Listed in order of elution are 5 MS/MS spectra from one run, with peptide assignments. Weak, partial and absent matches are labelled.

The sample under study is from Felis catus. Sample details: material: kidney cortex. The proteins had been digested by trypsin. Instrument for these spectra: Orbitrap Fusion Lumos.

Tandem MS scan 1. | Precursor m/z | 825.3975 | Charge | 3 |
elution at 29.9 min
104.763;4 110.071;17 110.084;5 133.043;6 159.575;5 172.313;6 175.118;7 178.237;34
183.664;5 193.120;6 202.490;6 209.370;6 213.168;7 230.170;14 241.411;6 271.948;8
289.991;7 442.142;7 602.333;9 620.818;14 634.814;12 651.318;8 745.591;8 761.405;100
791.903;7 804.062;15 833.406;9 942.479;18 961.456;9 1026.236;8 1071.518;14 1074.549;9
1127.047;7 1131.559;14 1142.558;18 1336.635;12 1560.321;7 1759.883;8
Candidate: K(tmt)EDAC(cam)QLGHAEGPC(cam)LGM(ox)VTR [uncertain]; alternatively (tmt)-KEDAC(cam)QLGHAEGPC(cam)LGM(ox)VTR [outside chance]
Protein match: Protein AMBP (AMBP, E1CJT2)
Peak labels (top candidate):
104.763;4[none] 110.071;17[imm. H] 110.084;5[none] 133.043;6[imm. C(cam)] 159.575;5[none] 172.313;6[none] 175.118;7[y_1] 178.237;34[none]
183.664;5[none] 193.120;6[none] 202.490;6[none] 209.370;6[none] 213.168;7[none] 230.170;14[cleaved tag] 241.411;6[none] 271.948;8[none]
289.991;7[none] 442.142;7[none] 602.333;9[b_3] 620.818;14[none] 634.814;12[b_9^2] 651.318;8[none] 745.591;8[none] 761.405;100[none]
791.903;7[none] 804.062;15[prec-64^3] 833.406;9[b_5] 942.479;18[y_9-64] 961.456;9[b_6] 1026.236;8[none] 1071.518;14[y_10-64] 1074.549;9[b_7]
1127.047;7[none] 1131.559;14[b_8] 1142.558;18[y_11-64] 1336.635;12[y_13-64] 1560.321;7[none] 1759.883;8[none]

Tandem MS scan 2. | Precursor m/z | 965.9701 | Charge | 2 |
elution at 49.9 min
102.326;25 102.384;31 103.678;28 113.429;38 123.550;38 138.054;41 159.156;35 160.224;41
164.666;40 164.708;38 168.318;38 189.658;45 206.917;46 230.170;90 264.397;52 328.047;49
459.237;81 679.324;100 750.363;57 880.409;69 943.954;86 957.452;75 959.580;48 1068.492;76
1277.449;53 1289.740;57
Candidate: (tmt)-NN(deam)GYAISTPTSEQYR [favoured]; alternatively (tmt)-N(deam)NGYAISTPTSEQYR [outside chance]
Protein match: 2-oxoisovalerate dehydrogenase subunit alpha (TMEM91, A0ABI7XAC1)
Peak labels (top candidate):
102.326;25[none] 102.384;31[none] 103.678;28[none] 113.429;38[none] 123.550;38[none] 138.054;41[none] 159.156;35[none] 160.224;41[none]
164.666;40[none] 164.708;38[none] 168.318;38[none] 189.658;45[none] 206.917;46[none] 230.170;90[cleaved tag] 264.397;52[none] 328.047;49[none]
459.237;81[b_2] 679.324;100[b_4] 750.363;57[b_5] 880.409;69[y_7] 943.954;86[none] 957.452;75[prec-17^2] 959.580;48[none] 1068.492;76[y_9]
1277.449;53[none] 1289.740;57[none]

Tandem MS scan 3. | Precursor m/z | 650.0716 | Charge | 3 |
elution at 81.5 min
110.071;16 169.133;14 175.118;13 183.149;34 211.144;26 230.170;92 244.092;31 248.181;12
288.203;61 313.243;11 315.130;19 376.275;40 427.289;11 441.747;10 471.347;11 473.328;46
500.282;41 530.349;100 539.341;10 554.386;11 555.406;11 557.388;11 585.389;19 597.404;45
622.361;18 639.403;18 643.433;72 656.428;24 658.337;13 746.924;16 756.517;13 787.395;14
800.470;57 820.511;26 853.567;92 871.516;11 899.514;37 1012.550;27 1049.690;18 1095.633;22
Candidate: NEANLK(tmt)PVPIIGPK(tmt) [secure]
Mods: a TMT 6/10/11-plex tag on K6 and a TMT 6/10/11-plex tag on K14
Formula: C84[13C]8H156N20[15N]2O23
Calculated mass: 1947.1923 Da
Explained intensity: 63%
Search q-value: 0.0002
Protein match: Saccharopine dehydrogenase-like oxidoreductase (SCCPDH, A0ABI7WRZ7)
Stretches of unproven order: N1-E2, N4-K6, P7-V8
Peak labels:
110.071;16[none] 169.133;14[none] 175.118;13[none] 183.149;34[PI-28 internal] 211.144;26[PI internal] 230.170;92[cleaved tag] 244.092;31[b_2] 248.181;12[none]
288.203;61[none] 313.243;11[none] 315.130;19[b_3] 376.275;40[y_1] 427.289;11[y_6^2] 441.747;10[b_6-17^2] 471.347;11[LK(tmt) internal] 473.328;46[y_2]
500.282;41[none] 530.349;100[y_3] 539.341;10[none] 554.386;11[K(tmt)PV internal] 555.406;11[none] 557.388;11[none] 585.389;19[NLK(tmt) internal] 597.404;45[none]
622.361;18[none] 639.403;18[none] 643.433;72[y_4] 656.428;24[ANLK(tmt) internal] 658.337;13[none] 746.924;16[none] 756.517;13[y_5] 787.395;14[none]
800.470;57[none] 820.511;26[none] 853.567;92[y_6] 871.516;11[a_6] 899.514;37[b_6] 1012.550;27[none] 1049.690;18[y_8] 1095.633;22[b_8]

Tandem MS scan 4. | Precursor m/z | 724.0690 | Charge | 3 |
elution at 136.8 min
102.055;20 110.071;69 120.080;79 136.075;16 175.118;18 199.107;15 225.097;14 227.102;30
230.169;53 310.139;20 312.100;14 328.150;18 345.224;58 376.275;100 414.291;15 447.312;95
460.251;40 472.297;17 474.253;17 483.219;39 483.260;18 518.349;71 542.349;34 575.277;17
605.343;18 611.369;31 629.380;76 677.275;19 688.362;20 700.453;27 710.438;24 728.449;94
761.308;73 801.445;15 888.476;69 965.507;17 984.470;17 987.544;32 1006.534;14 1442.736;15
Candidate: (tmt)-HVTSC(cam)TK(tmt)SYEAAK(tmt) via the M+1 peak [outside chance]; alternatively (tmt)-ELPPDTTLLDLQNN(deam)K(tmt) [outside chance]; alternatively (tmt)-ELPPDTTLLDLQN(deam)NK(tmt) [outside chance]
Peak labels (top candidate):
102.055;20[imm. E] 110.071;69[imm. H] 120.080;79[none] 136.075;16[imm. Y] 175.118;18[none] 199.107;15[none] 225.097;14[none] 227.102;30[none]
230.169;53[cleaved tag] 310.139;20[none] 312.100;14[none] 328.150;18[none] 345.224;58[none] 376.275;100[y_1] 414.291;15[none] 447.312;95[y_2]
460.251;40[none] 472.297;17[none] 474.253;17[none] 483.219;39[none] 483.260;18[none] 518.349;71[y_3] 542.349;34[none] 575.277;17[none]
605.343;18[none] 611.369;31[none] 629.380;76[y_4-18] 677.275;19[none] 688.362;20[none] 700.453;27[none] 710.438;24[none] 728.449;94[none]
761.308;73[none] 801.445;15[none] 888.476;69[b_12-18^2] 965.507;17[none] 984.470;17[none] 987.544;32[none] 1006.534;14[none] 1442.736;15[none]

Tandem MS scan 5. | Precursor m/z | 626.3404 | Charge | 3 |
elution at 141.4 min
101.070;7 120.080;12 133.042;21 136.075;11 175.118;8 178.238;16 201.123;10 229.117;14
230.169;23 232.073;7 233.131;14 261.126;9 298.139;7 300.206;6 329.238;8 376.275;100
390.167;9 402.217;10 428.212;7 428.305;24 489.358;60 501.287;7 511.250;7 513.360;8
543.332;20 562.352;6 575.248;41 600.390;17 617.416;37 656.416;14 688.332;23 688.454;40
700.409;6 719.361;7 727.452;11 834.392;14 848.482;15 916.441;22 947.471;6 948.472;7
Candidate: M(ox)IENAILDLC(cam)AQLK(tmt) [secure]
Mods: oxidation on M1, carbamidomethylation on C10 and a TMT 6/10/11-plex tag on K14
Formula: C78[13C]4H142N19[15N]O25S2
Calculated mass: 1876.0001 Da
Explained intensity: 70%
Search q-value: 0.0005
Protein match: Acyl-coenzyme A oxidase (ACOX3, A0ABI7Z2U2)
Stretches of unproven order: M1-I2, N4-A5, L7-D8
Peak labels:
101.070;7[imm. Q] 120.080;12[none] 133.042;21[imm. C(cam)] 136.075;11[none] 175.118;8[none] 178.238;16[none] 201.123;10[LD-28 internal] 229.117;14[LD internal]
230.169;23[cleaved tag] 232.073;7[C(cam)A internal] 233.131;14[a_2] 261.126;9[b_2] 298.139;7[none] 300.206;6[none] 329.238;8[none] 376.275;100[y_1]
390.167;9[b_3] 402.217;10[none] 428.212;7[IENA internal] 428.305;24[none] 489.358;60[y_2] 501.287;7[none] 511.250;7[b_5-64] 513.360;8[none]
543.332;20[none] 562.352;6[none] 575.248;41[b_5] 600.390;17[y_3-17] 617.416;37[y_3] 656.416;14[none] 688.332;23[b_6] 688.454;40[y_4]
700.409;6[none] 719.361;7[none] 727.452;11[none] 834.392;14[none] 848.482;15[y_5] 916.441;22[b_8] 947.471;6[none] 948.472;7[none]